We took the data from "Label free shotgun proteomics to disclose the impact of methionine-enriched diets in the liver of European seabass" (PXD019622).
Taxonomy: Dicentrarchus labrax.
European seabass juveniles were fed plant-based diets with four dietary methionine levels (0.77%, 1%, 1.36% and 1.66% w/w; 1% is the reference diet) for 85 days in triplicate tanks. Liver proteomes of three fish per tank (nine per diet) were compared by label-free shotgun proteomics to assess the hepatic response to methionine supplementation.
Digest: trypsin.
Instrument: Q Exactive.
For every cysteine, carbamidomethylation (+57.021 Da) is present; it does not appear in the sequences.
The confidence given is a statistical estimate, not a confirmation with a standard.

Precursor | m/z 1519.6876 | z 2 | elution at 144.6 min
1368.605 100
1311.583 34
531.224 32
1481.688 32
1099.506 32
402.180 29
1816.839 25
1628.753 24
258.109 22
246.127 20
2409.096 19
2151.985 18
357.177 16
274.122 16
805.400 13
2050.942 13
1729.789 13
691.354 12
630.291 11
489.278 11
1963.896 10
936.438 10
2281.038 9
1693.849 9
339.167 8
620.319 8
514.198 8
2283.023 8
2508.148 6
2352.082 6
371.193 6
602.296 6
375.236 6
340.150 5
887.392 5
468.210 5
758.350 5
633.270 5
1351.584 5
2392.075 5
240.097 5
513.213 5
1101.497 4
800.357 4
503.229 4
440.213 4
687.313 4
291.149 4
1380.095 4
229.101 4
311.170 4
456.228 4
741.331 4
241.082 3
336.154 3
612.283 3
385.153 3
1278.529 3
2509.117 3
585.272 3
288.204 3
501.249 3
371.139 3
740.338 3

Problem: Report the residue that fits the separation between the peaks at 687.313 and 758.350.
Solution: Here the gap is 71.037, a match for alanine (A) with its residue mass of 71.037.

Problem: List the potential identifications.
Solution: CLQEVGAETSFSTFLGPDYMNAMNSLR (high, 99%)

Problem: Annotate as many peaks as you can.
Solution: 288.204 (y2), 375.236 (y3), 489.278 (y4), 620.319 (y5), 691.354 (y6), 805.400 (y7), 936.438 (y8), 1099.506 (y9), 1311.583 (y11), 1368.605 (y12), 1481.688 (y13), 1628.753 (y14), 1816.839 (y16), 1963.896 (y17), 2050.942 (y18), 2151.985 (y19), 2281.038 (y20), 2352.082 (y21), 2409.096 (y22), 2508.148 (y23), 274.122 (b2), 402.180 (b3), 531.224 (b4), 630.291 (b5), 687.313 (b6), 758.350 (b7), 887.392 (b8), 1351.584 (y12-NH3), 2392.075 (y22-NH3), 385.153 (b3-NH3), 513.213 (b4-H2O), 514.198 (b4-NH3), 612.283 (b5-H2O), 740.338 (b7-H2O), 741.331 (b7-NH3), 246.127 (a2), 503.229 (a4), 602.296 (a5), 240.097 (internal QE-H2O), 258.109 (internal QE), 336.154 (internal TSF), 339.167 (internal QEV-H2O), 357.177 (internal QEV), 371.193 (internal LQE)

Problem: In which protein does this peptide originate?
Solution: Serotransferrin (A0A8C4EL87), residues 675 to 701; it is shared, with other genes numbering 6.

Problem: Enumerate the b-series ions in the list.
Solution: b2, b3, b4, b5, b6, b7 and b8.

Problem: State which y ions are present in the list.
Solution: y2, y3, y4, y5, y6, y7, y8, y9, y11, y12, y13, y14, y16, y17, y18, y19, y20, y21, y22 and y23.

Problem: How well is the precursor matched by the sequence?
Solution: The calculated m/z equals 1519.6883; accordingly, the error equals -0.4 ppm.